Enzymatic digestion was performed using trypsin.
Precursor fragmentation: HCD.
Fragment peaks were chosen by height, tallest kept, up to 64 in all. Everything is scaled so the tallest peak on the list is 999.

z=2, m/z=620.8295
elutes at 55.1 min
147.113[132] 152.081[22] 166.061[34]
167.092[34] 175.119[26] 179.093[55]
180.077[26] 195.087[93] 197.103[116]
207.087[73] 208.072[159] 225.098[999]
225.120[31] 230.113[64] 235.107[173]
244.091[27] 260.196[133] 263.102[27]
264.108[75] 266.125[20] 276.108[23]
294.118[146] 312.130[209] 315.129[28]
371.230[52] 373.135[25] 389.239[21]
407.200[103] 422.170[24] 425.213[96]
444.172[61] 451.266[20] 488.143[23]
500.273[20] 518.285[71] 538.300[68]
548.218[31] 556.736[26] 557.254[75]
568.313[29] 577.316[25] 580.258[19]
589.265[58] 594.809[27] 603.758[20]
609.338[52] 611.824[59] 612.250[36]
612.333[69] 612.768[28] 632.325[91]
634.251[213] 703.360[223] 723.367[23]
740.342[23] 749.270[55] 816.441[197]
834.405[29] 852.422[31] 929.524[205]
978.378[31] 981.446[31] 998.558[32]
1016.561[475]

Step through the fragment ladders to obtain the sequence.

The neutral mass is 1239.644 Da for the 2+ precursor at m/z 620.8295.

Series: y; read from: C-terminus; start: water plus a proton (19.018):
y1 147.113: +128.095 = K
y2 260.196: +113.083 = L/I
y3 389.239: +129.043 = E
y4 518.285: +129.046 = E
y5 632.325: +114.040 = N
y6 703.360: +71.035 = A
y7 816.441: +113.081 = L/I
y8 929.524: +113.083 = L/I
y9 1016.561: +87.037 = S
Going from the last y ion to the whole peptide (MH+): 224.09 = maybe H + S; order not shown

b series | from N-terminus | start H+ (1.007):
b2 225.098: +224.091 = maybe H + S; order not shown
b3 312.130: +87.032 = S
b4 425.213: +113.083 = L/I
b5 538.300: +113.087 = L/I
b6 609.338: +71.038 = A
b7 723.367: +114.029 = N
b8 852.422: +129.055 = E
End of the b ladder to MH+ - H2O: 370.22 = an unassigned stretch

Sequence with mass gaps: <224.091>SLLANEELK. Any L could be I.

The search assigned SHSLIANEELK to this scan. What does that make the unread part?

The gap of 224.091 is SH, calculated 224.091.
Calculated mass 1239.646 Da; observed 1239.644 Da.

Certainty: 99%
Peak annotations: {"147.113": "y1", "260.196": "y2", "389.239": "y3", "518.285": "y4", "632.325": "y5", "703.360": "y6", "816.441": "y7", "929.524": "y8", "1016.561": "y9", "577.316": "y10^2+", "225.098": "b2", "312.130": "b3", "425.213": "b4", "538.300": "b5", "609.338": "b6", "723.367": "b7", "852.422": "b8", "371.230": "y3-18", "500.273": "y4-18", "998.558": "y9-18", "568.313": "y10-18^2+", "207.087": "b2-18", "294.118": "b3-18", "407.200": "b4-18", "834.405": "b8-18", "197.103": "a2", "611.824": "precursor-18^2+", "244.091": "int(NE)", "315.129": "int(ANE)", "373.135": "int(NEE)", "444.172": "int(ANEE)", "451.266": "int(HSLI)"}